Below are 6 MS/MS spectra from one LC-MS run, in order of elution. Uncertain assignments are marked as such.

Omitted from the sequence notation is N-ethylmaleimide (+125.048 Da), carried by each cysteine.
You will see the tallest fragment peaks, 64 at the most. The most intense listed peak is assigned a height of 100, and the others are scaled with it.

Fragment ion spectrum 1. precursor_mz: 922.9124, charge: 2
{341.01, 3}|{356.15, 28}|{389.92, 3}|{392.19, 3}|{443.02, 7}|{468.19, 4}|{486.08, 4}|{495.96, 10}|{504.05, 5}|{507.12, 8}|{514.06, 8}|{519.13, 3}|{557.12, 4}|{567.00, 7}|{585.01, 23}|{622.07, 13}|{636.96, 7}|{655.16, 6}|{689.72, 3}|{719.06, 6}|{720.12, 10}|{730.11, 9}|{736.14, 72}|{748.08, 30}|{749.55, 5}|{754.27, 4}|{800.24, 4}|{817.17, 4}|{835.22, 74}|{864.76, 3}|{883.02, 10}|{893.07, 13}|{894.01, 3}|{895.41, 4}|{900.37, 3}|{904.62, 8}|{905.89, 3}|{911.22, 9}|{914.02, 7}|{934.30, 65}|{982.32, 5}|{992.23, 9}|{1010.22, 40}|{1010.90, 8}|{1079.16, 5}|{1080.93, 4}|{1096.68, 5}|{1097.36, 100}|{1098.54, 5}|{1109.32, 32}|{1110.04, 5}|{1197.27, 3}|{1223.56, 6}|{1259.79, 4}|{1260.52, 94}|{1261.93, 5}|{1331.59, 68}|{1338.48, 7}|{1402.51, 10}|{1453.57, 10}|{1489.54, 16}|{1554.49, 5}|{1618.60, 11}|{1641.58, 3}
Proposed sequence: PEESAAYYVVNDDTSGK (99%)
Assigned peaks:
{341.01, 3} = ?|{356.15, 28} = b3+|{389.92, 3} = ?|{392.19, 3} = y4+|{443.02, 7} = b4+|{468.19, 4} = ?|{486.08, 4} = a5+|{495.96, 10} = b5-H2O+|{504.05, 5} = ?|{507.12, 8} = y5+|{514.06, 8} = b5+|{519.13, 3} = ?|{557.12, 4} = a6+|{567.00, 7} = b6-H2O+|{585.01, 23} = b6+|{622.07, 13} = y6+|{636.96, 7} = ?|{655.16, 6} = ?|{689.72, 3} = ?|{719.06, 6} = y7-NH3+|{720.12, 10} = a7+|{730.11, 9} = b7-H2O+|{736.14, 72} = y7+|{748.08, 30} = b7+|{749.55, 5} = ?|{754.27, 4} = ?|{800.24, 4} = ?|{817.17, 4} = y8-H2O+|{835.22, 74} = y8+|{864.76, 3} = ?|{883.02, 10} = ?|{893.07, 13} = b8-H2O+|{894.01, 3} = b8-H2O+ 13C|{895.41, 4} = ?|{900.37, 3} = ?|{904.62, 8} = ?|{905.89, 3} = ?|{911.22, 9} = b8+|{914.02, 7} = ?|{934.30, 65} = y9+|{982.32, 5} = a9+|{992.23, 9} = b9-H2O+|{1010.22, 40} = b9+|{1010.90, 8} = ?|{1079.16, 5} = ?|{1080.93, 4} = ?|{1096.68, 5} = ?|{1097.36, 100} = y10+|{1098.54, 5} = y10+ 13C|{1109.32, 32} = b10+|{1110.04, 5} = ?|{1197.27, 3} = ?|{1223.56, 6} = ?|{1259.79, 4} = ?|{1260.52, 94} = y11+|{1261.93, 5} = ?|{1331.59, 68} = y12+|{1338.48, 7} = b12+|{1402.51, 10} = y13+|{1453.57, 10} = b13+|{1489.54, 16} = y14+|{1554.49, 5} = b14+|{1618.60, 11} = y15+|{1641.58, 3} = b15+

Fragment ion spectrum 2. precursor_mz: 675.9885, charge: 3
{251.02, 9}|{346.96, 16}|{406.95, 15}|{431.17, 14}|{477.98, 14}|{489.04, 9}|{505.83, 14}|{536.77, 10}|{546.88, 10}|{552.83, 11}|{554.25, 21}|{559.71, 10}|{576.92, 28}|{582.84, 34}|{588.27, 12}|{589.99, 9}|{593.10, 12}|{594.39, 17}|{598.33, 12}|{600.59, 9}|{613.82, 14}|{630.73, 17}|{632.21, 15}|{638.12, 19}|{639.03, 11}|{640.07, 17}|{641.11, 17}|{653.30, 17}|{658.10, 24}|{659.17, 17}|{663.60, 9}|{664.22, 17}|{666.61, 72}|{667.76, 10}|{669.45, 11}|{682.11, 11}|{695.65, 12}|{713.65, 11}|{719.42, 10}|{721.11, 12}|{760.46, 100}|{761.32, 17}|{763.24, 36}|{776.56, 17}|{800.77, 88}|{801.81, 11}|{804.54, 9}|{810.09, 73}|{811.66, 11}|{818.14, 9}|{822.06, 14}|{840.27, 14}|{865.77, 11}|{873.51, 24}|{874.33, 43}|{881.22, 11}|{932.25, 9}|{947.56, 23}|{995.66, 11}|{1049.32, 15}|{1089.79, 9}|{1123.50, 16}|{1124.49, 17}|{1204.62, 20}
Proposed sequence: MFQVEDARPYAEQIDGR as its M+1 isotope (98%)
Assigned peaks:
{251.02, 9} = ?|{346.96, 16} = ?|{406.95, 15} = ?|{431.17, 14} = ?|{477.98, 14} = ?|{489.04, 9} = ?|{505.83, 14} = ?|{536.77, 10} = ?|{546.88, 10} = ?|{552.83, 11} = ?|{554.25, 21} = ?|{559.71, 10} = ?|{576.92, 28} = ?|{582.84, 34} = ?|{588.27, 12} = y5+|{589.99, 9} = ?|{593.10, 12} = ?|{594.39, 17} = ?|{598.33, 12} = ?|{600.59, 9} = ?|{613.82, 14} = ?|{630.73, 17} = ?|{632.21, 15} = y16+++|{638.12, 19} = ?|{639.03, 11} = ?|{640.07, 17} = ?|{641.11, 17} = ?|{653.30, 17} = ?|{658.10, 24} = ?|{659.17, 17} = ?|{663.60, 9} = ?|{664.22, 17} = ?|{666.61, 72} = ?|{667.76, 10} = ?|{669.45, 11} = ?|{682.11, 11} = ?|{695.65, 12} = ?|{713.65, 11} = ?|{719.42, 10} = b12++|{721.11, 12} = ?|{760.46, 100} = y13++|{761.32, 17} = ?|{763.24, 36} = ?|{776.56, 17} = ?|{800.77, 88} = ?|{801.81, 11} = ?|{804.54, 9} = ?|{810.09, 73} = y14++|{811.66, 11} = ?|{818.14, 9} = ?|{822.06, 14} = ?|{840.27, 14} = b14++|{865.77, 11} = ?|{873.51, 24} = ?|{874.33, 43} = y15++|{881.22, 11} = ?|{932.25, 9} = ?|{947.56, 23} = y16++|{995.66, 11} = ?|{1049.32, 15} = ?|{1089.79, 9} = ?|{1123.50, 16} = ?|{1124.49, 17} = ?|{1204.62, 20} = y10+

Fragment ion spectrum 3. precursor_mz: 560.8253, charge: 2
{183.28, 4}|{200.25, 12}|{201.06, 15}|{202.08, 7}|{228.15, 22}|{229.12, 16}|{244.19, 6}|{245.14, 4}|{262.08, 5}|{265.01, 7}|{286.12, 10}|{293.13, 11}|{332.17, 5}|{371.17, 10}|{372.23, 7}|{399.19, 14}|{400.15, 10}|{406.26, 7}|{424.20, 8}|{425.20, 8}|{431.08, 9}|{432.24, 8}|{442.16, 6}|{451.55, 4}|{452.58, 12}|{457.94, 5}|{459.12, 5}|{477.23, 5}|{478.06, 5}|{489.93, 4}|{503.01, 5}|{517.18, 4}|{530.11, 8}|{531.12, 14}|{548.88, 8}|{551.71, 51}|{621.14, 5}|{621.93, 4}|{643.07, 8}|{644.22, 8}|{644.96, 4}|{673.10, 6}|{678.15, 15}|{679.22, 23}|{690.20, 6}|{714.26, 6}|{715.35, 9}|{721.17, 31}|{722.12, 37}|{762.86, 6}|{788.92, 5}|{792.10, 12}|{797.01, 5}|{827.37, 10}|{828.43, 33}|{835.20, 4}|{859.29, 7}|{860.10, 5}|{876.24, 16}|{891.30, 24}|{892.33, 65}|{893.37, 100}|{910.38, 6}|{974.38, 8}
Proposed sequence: NITLGYTLPK as its M+1 isotope (98%)
Assigned peaks:
{183.28, 4} = ?|{200.25, 12} = ?|{201.06, 15} = ?|{202.08, 7} = ?|{228.15, 22} = b2+|{229.12, 16} = ?|{244.19, 6} = y2+|{245.14, 4} = ?|{262.08, 5} = ?|{265.01, 7} = ?|{286.12, 10} = ?|{293.13, 11} = ?|{332.17, 5} = ?|{371.17, 10} = ?|{372.23, 7} = ?|{399.19, 14} = ?|{400.15, 10} = ?|{406.26, 7} = ?|{424.20, 8} = b4-H2O+|{425.20, 8} = ?|{431.08, 9} = ?|{432.24, 8} = ?|{442.16, 6} = b4+|{451.55, 4} = ?|{452.58, 12} = ?|{457.94, 5} = y4+|{459.12, 5} = ?|{477.23, 5} = ?|{478.06, 5} = ?|{489.93, 4} = ?|{503.01, 5} = ?|{517.18, 4} = ?|{530.11, 8} = ?|{531.12, 14} = ?|{548.88, 8} = ?|{551.71, 51} = ?|{621.14, 5} = y5+|{621.93, 4} = ?|{643.07, 8} = ?|{644.22, 8} = ?|{644.96, 4} = ?|{673.10, 6} = ?|{678.15, 15} = y6+|{679.22, 23} = ?|{690.20, 6} = ?|{714.26, 6} = ?|{715.35, 9} = ?|{721.17, 31} = ?|{722.12, 37} = ?|{762.86, 6} = ?|{788.92, 5} = ?|{792.10, 12} = ?|{797.01, 5} = ?|{827.37, 10} = ?|{828.43, 33} = ?|{835.20, 4} = ?|{859.29, 7} = b8-NH3+|{860.10, 5} = b8-NH3+ 13C|{876.24, 16} = b8+|{891.30, 24} = ?|{892.33, 65} = y8+|{893.37, 100} = ?|{910.38, 6} = ?|{974.38, 8} = ?

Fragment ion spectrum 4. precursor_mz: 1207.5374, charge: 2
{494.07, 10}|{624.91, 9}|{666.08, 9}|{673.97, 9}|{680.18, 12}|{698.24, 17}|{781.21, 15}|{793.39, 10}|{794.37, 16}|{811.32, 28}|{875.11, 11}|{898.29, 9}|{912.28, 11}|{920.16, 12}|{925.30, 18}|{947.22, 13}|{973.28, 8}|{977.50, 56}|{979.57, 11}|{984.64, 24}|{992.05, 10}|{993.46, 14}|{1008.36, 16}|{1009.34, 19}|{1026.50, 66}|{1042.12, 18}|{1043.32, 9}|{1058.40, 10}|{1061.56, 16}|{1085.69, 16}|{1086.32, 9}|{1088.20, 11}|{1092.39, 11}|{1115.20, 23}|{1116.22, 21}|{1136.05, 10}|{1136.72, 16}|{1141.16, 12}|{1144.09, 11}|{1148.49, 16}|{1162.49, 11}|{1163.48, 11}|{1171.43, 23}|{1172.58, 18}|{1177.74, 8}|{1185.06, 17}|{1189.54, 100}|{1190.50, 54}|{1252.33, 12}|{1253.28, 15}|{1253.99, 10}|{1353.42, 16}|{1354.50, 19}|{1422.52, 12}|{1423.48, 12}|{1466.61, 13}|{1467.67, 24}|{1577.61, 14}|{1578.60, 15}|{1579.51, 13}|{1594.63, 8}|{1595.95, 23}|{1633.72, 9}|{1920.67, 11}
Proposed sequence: NESDEMIQLTHGNYSSLMESK as its M+1 isotope (55%); else N[+0.9840]ESDEMIQLTHGNYSSLMESK (40%)
The 1 Da shift has two readings: isotope or deamidation.
Assigned peaks (best match):
{494.07, 10} = y4+|{624.91, 9} = ?|{666.08, 9} = ?|{673.97, 9} = ?|{680.18, 12} = ?|{698.24, 17} = ?|{781.21, 15} = y7+|{793.39, 10} = ?|{794.37, 16} = ?|{811.32, 28} = ?|{875.11, 11} = ?|{898.29, 9} = ?|{912.28, 11} = ?|{920.16, 12} = y16++|{925.30, 18} = ?|{947.22, 13} = b8+|{973.28, 8} = ?|{977.50, 56} = ?|{979.57, 11} = ?|{984.64, 24} = y17++|{992.05, 10} = ?|{993.46, 14} = ?|{1008.36, 16} = ?|{1009.34, 19} = ?|{1026.50, 66} = ?|{1042.12, 18} = y18++|{1043.32, 9} = ?|{1058.40, 10} = y9+|{1061.56, 16} = ?|{1085.69, 16} = y19++|{1086.32, 9} = ?|{1088.20, 11} = ?|{1092.39, 11} = ?|{1115.20, 23} = ?|{1116.22, 21} = ?|{1136.05, 10} = ?|{1136.72, 16} = ?|{1141.16, 12} = ?|{1144.09, 11} = ?|{1148.49, 16} = ?|{1162.49, 11} = ?|{1163.48, 11} = ?|{1171.43, 23} = ?|{1172.58, 18} = ?|{1177.74, 8} = ?|{1185.06, 17} = ?|{1189.54, 100} = ?|{1190.50, 54} = ?|{1252.33, 12} = y11+|{1253.28, 15} = ?|{1253.99, 10} = ?|{1353.42, 16} = y12+|{1354.50, 19} = ?|{1422.52, 12} = ?|{1423.48, 12} = ?|{1466.61, 13} = y13+|{1467.67, 24} = ?|{1577.61, 14} = ?|{1578.60, 15} = ?|{1579.51, 13} = ?|{1594.63, 8} = y14+|{1595.95, 23} = ?|{1633.72, 9} = ?|{1920.67, 11} = ?

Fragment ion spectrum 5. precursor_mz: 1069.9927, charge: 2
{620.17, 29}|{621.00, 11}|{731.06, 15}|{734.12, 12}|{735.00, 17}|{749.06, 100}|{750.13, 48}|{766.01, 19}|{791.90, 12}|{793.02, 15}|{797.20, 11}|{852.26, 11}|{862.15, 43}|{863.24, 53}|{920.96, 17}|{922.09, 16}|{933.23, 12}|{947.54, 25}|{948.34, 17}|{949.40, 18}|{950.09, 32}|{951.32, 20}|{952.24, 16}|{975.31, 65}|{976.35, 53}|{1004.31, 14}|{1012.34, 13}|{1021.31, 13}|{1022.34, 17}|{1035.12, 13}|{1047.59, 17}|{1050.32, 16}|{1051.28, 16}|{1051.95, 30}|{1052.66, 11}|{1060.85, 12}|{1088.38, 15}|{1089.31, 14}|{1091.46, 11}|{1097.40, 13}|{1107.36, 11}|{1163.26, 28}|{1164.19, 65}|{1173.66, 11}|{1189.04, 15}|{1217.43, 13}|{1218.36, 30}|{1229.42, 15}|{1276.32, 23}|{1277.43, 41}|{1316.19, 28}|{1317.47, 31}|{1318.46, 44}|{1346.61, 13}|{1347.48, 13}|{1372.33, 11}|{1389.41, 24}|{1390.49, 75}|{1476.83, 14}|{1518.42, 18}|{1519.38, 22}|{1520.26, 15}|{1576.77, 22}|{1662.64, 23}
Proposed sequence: DPYTGEEEEILIENTETR as its M+1 isotope (90%)
Assigned peaks:
{620.17, 29} = y5+|{621.00, 11} = y5+ 13C|{731.06, 15} = ?|{734.12, 12} = ?|{735.00, 17} = ?|{749.06, 100} = y6+|{750.13, 48} = y6+ 13C|{766.01, 19} = ?|{791.90, 12} = ?|{793.02, 15} = ?|{797.20, 11} = ?|{852.26, 11} = ?|{862.15, 43} = y7+|{863.24, 53} = ?|{920.96, 17} = ?|{922.09, 16} = ?|{933.23, 12} = ?|{947.54, 25} = ?|{948.34, 17} = ?|{949.40, 18} = ?|{950.09, 32} = ?|{951.32, 20} = ?|{952.24, 16} = ?|{975.31, 65} = y8+|{976.35, 53} = ?|{1004.31, 14} = ?|{1012.34, 13} = ?|{1021.31, 13} = ?|{1022.34, 17} = ?|{1035.12, 13} = ?|{1047.59, 17} = ?|{1050.32, 16} = b9+|{1051.28, 16} = ?|{1051.95, 30} = ?|{1052.66, 11} = ?|{1060.85, 12} = ?|{1088.38, 15} = y9+|{1089.31, 14} = ?|{1091.46, 11} = ?|{1097.40, 13} = ?|{1107.36, 11} = ?|{1163.26, 28} = b10+|{1164.19, 65} = ?|{1173.66, 11} = ?|{1189.04, 15} = ?|{1217.43, 13} = y10+|{1218.36, 30} = ?|{1229.42, 15} = ?|{1276.32, 23} = b11+|{1277.43, 41} = ?|{1316.19, 28} = ?|{1317.47, 31} = ?|{1318.46, 44} = ?|{1346.61, 13} = y11+|{1347.48, 13} = y11+ 13C|{1372.33, 11} = ?|{1389.41, 24} = b12+|{1390.49, 75} = ?|{1476.83, 14} = ?|{1518.42, 18} = b13+|{1519.38, 22} = b13+ 13C|{1520.26, 15} = ?|{1576.77, 22} = ?|{1662.64, 23} = ?

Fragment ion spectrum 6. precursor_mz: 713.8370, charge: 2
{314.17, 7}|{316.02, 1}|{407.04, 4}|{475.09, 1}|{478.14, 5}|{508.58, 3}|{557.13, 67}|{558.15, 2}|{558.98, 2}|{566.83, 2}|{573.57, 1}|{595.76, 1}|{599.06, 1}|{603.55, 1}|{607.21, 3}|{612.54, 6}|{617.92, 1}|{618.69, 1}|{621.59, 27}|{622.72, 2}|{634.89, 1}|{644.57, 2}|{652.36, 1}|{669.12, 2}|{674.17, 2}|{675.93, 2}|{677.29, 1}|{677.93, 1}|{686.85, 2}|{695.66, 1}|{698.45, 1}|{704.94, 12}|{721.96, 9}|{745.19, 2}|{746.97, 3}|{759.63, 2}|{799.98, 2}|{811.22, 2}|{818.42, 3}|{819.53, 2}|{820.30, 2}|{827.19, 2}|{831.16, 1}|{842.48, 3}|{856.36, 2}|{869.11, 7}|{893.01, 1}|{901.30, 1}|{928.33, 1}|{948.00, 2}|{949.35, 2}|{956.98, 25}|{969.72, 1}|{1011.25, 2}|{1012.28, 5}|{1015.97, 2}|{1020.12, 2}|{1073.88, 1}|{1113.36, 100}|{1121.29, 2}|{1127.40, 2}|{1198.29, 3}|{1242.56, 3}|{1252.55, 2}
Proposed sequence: ALEPFFDEATMR (99%)
Assigned peaks:
{314.17, 7} = b3+|{316.02, 1} = ?|{407.04, 4} = y3+|{475.09, 1} = ?|{478.14, 5} = y4+|{508.58, 3} = y8++|{557.13, 67} = y9++|{558.15, 2} = ?|{558.98, 2} = ?|{566.83, 2} = ?|{573.57, 1} = ?|{595.76, 1} = ?|{599.06, 1} = ?|{603.55, 1} = ?|{607.21, 3} = y5+|{612.54, 6} = ?|{617.92, 1} = ?|{618.69, 1} = ?|{621.59, 27} = y10++|{622.72, 2} = ?|{634.89, 1} = ?|{644.57, 2} = ?|{652.36, 1} = ?|{669.12, 2} = ?|{674.17, 2} = ?|{675.93, 2} = ?|{677.29, 1} = ?|{677.93, 1} = ?|{686.85, 2} = ?|{695.66, 1} = ?|{698.45, 1} = ?|{704.94, 12} = precursor-H2O++|{721.96, 9} = y6+|{745.19, 2} = ?|{746.97, 3} = ?|{759.63, 2} = ?|{799.98, 2} = ?|{811.22, 2} = ?|{818.42, 3} = ?|{819.53, 2} = ?|{820.30, 2} = ?|{827.19, 2} = ?|{831.16, 1} = ?|{842.48, 3} = ?|{856.36, 2} = ?|{869.11, 7} = y7+|{893.01, 1} = ?|{901.30, 1} = ?|{928.33, 1} = ?|{948.00, 2} = ?|{949.35, 2} = ?|{956.98, 25} = ?|{969.72, 1} = ?|{1011.25, 2} = ?|{1012.28, 5} = ?|{1015.97, 2} = ?|{1020.12, 2} = ?|{1073.88, 1} = ?|{1113.36, 100} = y9+|{1121.29, 2} = ?|{1127.40, 2} = ?|{1198.29, 3} = ?|{1242.56, 3} = y10+|{1252.55, 2} = b11+

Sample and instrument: The protease used was trypsin. The spectra come from Orbitrap Fusion Lumos, and fragmentation was by CID. Expect fragment mass errors of up to 0.5 m/z.